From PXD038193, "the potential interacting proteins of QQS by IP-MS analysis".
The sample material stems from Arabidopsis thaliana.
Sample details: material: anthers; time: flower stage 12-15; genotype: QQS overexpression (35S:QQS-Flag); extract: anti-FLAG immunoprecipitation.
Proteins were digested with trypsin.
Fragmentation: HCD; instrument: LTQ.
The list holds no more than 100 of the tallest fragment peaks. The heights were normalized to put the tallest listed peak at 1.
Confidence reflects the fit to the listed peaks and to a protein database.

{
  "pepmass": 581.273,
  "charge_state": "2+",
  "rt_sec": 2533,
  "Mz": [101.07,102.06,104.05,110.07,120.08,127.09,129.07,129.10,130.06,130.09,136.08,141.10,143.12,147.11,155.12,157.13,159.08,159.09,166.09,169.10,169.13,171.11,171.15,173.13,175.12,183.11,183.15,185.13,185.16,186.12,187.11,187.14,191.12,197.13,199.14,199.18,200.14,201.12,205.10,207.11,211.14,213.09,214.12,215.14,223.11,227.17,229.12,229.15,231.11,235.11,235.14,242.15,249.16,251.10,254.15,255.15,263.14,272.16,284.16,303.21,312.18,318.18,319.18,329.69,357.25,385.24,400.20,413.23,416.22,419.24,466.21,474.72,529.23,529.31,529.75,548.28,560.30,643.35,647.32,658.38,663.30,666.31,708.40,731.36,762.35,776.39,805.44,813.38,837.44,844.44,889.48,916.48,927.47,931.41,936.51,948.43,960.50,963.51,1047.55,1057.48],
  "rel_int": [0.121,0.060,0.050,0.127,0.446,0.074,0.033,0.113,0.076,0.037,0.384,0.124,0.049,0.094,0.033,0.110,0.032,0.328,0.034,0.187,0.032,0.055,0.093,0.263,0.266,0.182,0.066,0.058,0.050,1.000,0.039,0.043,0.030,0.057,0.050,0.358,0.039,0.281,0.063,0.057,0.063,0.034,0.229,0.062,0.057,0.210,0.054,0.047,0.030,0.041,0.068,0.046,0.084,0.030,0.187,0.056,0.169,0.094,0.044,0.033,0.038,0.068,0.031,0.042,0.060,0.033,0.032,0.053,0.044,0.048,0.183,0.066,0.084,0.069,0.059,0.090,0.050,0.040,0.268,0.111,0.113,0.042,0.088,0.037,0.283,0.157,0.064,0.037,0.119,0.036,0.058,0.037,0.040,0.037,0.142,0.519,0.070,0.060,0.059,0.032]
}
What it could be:
1) NVWDSFTHR (prob. 0.99)
Modified residues: none | Calculated monoisotopic mass: 1160.5363 Da | Share of listed intensity explained: 37% | Precursor neutral mass: 1160.531 Da
Peak assignments:
ion	m/z
a2	186.12
y7	948.43
immonium F	120.08
immonium W	159.09
y6	762.35
y5	647.32
y1	175.12
b2	214.12
y7-17^2	466.21
immonium H	110.07
y7^2	474.72
y3	413.23
y4	560.30
y2	312.18
y7-17	931.41
b3	400.20